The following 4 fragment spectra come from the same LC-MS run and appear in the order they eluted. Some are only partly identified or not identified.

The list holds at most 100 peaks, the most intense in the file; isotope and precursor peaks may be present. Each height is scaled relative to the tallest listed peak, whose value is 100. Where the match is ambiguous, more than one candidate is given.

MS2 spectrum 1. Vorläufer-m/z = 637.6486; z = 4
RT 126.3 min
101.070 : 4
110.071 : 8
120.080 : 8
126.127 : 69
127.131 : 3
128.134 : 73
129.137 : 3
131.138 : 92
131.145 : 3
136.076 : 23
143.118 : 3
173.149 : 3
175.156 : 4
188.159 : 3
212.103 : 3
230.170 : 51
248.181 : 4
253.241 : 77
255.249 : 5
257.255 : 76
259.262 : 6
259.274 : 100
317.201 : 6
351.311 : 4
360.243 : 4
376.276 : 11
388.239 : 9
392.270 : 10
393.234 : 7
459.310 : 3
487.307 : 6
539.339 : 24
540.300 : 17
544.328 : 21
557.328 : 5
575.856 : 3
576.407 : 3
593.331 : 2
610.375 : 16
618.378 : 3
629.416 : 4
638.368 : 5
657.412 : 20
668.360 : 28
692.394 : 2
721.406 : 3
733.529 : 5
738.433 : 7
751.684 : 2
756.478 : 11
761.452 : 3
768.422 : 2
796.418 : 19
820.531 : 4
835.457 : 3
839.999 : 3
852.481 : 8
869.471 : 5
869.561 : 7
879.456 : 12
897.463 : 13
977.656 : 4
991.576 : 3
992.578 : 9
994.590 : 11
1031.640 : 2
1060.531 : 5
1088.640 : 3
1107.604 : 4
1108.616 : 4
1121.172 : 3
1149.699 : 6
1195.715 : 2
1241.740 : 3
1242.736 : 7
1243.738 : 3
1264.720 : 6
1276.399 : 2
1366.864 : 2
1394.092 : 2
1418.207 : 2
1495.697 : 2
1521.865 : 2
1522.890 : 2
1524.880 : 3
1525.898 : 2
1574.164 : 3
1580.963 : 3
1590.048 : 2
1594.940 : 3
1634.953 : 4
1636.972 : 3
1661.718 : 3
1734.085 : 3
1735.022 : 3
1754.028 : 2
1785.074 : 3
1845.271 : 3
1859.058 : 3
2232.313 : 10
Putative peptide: (tmt)-SAVGIVIGK(tmt)N(deam)GDMIK(tmt)K(tmt)
Chance of being right: 90%
Close rivals: none
Mods: a TMT 6/10/11-plex tag on the N-terminus, a TMT 6/10/11-plex tag on K9, deamidation on N10, a TMT 6/10/11-plex tag on K15 and a TMT 6/10/11-plex tag on K16; Elemental formula: C103[13C]16H207N23[15N]4O30S; Protein: Far upstream element-binding protein (MGAL_10B027877, A0A8B6FWW3); Precursor neutral mass: 2546.565 Da
Peak identities: 131.138 reporter, 128.134 reporter, 126.127 reporter, 230.170 tag ion, 544.328 b4, 657.412 b5, 756.478 b6, 376.276 y1, 388.239 b2, 869.561 b7, 487.307 b3, 317.201 b1, 1149.699 y6, 1264.720 y7, 733.529 y2, 629.416 a5, 977.656 y4, 360.243 a2, 127.131 reporter, 459.310 a3, 839.999 y9++, 131.145 reporter, 129.137 reporter

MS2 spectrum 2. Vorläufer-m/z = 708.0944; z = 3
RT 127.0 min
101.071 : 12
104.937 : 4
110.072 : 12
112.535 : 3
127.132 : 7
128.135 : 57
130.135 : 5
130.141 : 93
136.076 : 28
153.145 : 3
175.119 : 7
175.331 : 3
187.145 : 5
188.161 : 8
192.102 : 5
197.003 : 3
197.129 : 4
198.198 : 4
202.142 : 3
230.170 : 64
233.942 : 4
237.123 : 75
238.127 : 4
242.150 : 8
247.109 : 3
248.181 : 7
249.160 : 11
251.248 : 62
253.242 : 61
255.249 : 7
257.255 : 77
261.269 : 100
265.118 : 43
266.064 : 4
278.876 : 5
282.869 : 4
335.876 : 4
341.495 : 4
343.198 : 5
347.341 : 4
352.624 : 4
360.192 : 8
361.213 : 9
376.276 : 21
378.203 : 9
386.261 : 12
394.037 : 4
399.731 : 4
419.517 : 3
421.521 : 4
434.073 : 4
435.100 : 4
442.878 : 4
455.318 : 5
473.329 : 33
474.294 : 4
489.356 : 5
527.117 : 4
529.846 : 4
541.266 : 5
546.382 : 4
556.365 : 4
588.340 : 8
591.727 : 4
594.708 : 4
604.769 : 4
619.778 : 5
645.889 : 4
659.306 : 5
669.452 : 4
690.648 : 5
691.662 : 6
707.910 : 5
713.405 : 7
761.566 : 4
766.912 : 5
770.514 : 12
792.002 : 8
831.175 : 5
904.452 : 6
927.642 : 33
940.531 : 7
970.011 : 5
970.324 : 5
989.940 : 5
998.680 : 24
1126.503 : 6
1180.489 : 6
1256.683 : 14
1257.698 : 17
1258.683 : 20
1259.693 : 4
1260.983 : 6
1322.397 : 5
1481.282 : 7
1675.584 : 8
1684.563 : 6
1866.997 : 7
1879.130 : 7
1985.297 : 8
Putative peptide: TYLYTLQLQAPK(tmt)PK(tmt)
Chance of being right: 99%
Close rivals: none
Mods: a TMT 6/10/11-plex tag on K12 and a TMT 6/10/11-plex tag on K14; Elemental formula: C95[13C]8H166N20[15N]2O25; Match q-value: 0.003; Protein: Beta-chimaerin (MGAL_10B043909, A0A8B6GY58); Precursor neutral mass: 2121.261 Da
Peak identities: 130.141 reporter, 237.123 a2, 230.170 tag ion, 128.135 reporter, 265.118 b2, 927.642 y4, 473.329 y2, 136.076 immonium Y, 998.680 y5, 376.276 y1, 101.071 immonium Q, 378.203 b3, 360.192 b3-H2O, 127.132 reporter, 130.135 reporter, 541.266 b4, 343.198 int TLQ, 455.318 y2-H2O, 238.127 a2 isotope, 247.109 b2-H2O

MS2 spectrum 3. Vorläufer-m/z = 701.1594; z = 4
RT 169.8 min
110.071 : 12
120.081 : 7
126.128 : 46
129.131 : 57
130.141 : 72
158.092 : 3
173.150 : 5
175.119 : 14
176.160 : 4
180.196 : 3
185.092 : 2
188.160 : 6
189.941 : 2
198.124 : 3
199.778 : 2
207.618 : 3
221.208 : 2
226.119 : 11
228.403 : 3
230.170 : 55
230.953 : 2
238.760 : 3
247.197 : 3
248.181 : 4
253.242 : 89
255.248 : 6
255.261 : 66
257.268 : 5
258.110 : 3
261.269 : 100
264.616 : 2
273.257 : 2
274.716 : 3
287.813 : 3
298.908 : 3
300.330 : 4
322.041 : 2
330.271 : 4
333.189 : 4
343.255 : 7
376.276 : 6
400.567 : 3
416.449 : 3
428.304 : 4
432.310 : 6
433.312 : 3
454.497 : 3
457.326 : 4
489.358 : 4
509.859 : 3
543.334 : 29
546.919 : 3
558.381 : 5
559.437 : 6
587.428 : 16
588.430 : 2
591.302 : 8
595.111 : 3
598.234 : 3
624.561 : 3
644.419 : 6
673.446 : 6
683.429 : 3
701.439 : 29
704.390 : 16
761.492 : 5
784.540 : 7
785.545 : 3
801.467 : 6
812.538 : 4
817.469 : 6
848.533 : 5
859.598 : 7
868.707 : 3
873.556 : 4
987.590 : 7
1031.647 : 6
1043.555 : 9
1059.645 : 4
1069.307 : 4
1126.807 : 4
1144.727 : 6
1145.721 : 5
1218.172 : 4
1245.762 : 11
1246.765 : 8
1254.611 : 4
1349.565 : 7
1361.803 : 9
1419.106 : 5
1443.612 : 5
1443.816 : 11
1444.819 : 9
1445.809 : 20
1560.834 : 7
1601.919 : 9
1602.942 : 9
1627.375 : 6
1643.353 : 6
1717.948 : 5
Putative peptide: (tmt)-K(tmt)PQLC(cam)N(deam)GLATDIDK(tmt)LLASR
Chance of being right: 65%
Close rivals: none
Precursor neutral mass: 2800.608 Da
Peak identities: 130.141 reporter, 129.131 reporter, 230.170 tag ion, 126.128 reporter, 543.334 b5++, 587.428 b1, 175.119 y1, 1601.919 y13, 784.540 a3, 801.467 y13++, 559.437 a1, 1031.647 y7, 1144.727 y8, 1145.721 y8 isotope, 333.189 y3, 812.538 b3, 158.092 y1-NH3, 785.545 a3 isotope, 588.430 b1 isotope

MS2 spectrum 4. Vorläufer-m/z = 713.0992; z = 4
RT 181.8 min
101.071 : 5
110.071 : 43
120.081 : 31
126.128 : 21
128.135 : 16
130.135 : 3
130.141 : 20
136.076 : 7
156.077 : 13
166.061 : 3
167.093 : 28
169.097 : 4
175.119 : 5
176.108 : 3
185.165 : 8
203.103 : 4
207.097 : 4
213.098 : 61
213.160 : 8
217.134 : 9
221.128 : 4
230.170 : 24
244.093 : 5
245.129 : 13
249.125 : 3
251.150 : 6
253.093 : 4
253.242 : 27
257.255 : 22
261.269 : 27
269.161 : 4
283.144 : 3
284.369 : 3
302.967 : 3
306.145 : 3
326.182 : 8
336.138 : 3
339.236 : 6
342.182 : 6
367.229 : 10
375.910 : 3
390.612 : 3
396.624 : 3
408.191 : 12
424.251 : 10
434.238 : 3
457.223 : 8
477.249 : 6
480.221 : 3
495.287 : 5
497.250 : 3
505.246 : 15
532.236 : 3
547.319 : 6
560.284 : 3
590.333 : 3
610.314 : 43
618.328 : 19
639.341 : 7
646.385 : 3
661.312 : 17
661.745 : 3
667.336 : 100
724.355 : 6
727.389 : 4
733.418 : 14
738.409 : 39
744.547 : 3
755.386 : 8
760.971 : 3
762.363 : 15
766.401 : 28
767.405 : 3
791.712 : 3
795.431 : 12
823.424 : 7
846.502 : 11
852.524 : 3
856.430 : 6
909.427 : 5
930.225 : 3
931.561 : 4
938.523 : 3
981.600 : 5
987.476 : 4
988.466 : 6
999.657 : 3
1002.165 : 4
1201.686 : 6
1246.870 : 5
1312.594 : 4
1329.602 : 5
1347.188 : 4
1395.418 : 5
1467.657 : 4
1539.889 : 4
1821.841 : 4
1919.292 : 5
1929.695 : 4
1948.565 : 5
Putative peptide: (tmt)-HGADGVPPFYIHTMSTFTGFMLH(cam)
Chance of being right: 65%
Close rivals: (tmt)-HGADGVPPFYIHTMSTFTGFM(cam)LH (confidence 10%)
Localization is not certain.
Precursor neutral mass: 2848.368 Da
Peak identities, taking the likeliest candidate: 667.336 b5, 213.098 y1, 610.314 b4, 110.071 immonium H, 738.409 a6, 120.081 immonium F, 766.401 b6, 230.170 tag ion, 126.128 reporter, 130.141 reporter, 618.328 int PPFYI, 661.312 y5, 128.135 reporter, 505.246 int PPFY, 762.363 y6, 245.129 int PF, 408.191 int PFY, 367.229 b1, 424.251 b2, 217.134 int PF-CO, 326.182 y2, 457.223 y3, 755.386 int PPFYIH, 639.341 a5, 136.076 immonium Y, 339.236 a1, 342.182 int PPF, 251.150 int IH, 495.287 b3, 244.093 int GAD, 1329.602 y11, 909.427 y7, 221.128 int TF-CO, 130.135 reporter, 767.405 b6 isotope, 306.145 int FTG, 336.138 int GFM, 249.125 int TF

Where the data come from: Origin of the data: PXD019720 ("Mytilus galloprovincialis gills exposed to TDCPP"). The origin of the sample is Mytilus galloprovincialis. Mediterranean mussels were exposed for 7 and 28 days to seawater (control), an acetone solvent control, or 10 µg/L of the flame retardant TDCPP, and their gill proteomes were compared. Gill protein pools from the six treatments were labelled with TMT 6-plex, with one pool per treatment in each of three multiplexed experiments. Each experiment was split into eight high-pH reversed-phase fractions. Recorded for this sample: run type: fraction series; material: gills; mixed conditions: control, solvent control (acetone) and TDCPP 10 µg/L at 7 and 28 days; extract: high pH reversed-phase peptide fraction; fraction: fraction 7. Digestion protease: trypsin. Source instrument: LTQ Orbitrap Elite.